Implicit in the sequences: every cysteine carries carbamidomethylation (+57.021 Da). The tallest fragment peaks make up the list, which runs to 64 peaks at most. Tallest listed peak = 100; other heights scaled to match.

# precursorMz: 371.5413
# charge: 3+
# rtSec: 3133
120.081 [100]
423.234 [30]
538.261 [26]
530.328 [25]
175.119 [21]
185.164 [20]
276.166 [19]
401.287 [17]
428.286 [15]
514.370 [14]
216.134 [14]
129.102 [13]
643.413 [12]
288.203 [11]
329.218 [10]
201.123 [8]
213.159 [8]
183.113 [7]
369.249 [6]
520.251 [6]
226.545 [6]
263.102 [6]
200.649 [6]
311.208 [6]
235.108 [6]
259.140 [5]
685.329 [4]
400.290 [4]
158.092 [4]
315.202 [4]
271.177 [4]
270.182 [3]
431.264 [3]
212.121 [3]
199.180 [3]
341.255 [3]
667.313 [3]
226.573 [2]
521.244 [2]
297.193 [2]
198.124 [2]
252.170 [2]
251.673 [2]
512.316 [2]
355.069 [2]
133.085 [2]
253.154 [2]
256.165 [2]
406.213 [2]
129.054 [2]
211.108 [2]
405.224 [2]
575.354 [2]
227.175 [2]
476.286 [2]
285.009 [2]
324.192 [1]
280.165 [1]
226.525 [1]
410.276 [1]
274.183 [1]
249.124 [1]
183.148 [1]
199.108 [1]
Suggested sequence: SKIVFDFTR
How sure: 99%
Modified residues: none
Elemental formula: C52H81N13O14
Theoretical neutral mass: 1111.6026 Da
Mass error: -0.5 ppm
Matched intensity: 64%
Cleavages seen: 7 of 8
Measured neutral mass: 1111.602 Da
Order taken from the database: S1-K2
Ion assignments:
y_1	175.119
y_2	276.166
y_3	423.234
y_3++	212.121
y_4	538.261
y_5	685.329
b_2	216.134
b_3	329.218
b_4	428.286
b_5	575.354
y_1-NH3	158.092
y_2-NH3	259.140
y_3-H2O	405.224
y_4-H2O	520.251
y_5-H2O	667.313
b_2-H2O	198.124
b_2-NH3	199.108
b_3-H2O	311.208
b_4-H2O	410.276
a_4	400.290
int. IV-CO	185.164
int. IV	213.159
int. FD-CO	235.108
int. FT	249.124
int. FD	263.102
int. KIV	341.255
Imm-F	120.081

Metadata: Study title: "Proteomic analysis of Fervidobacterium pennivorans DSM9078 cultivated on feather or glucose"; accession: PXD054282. Species sampled: Fervidobacterium pennivorans DSM 9078. The sample: strain: DSM 9078; genome: CP003260. Proteins were cut into peptides with trypsin. The data come from Orbitrap Exploris 480.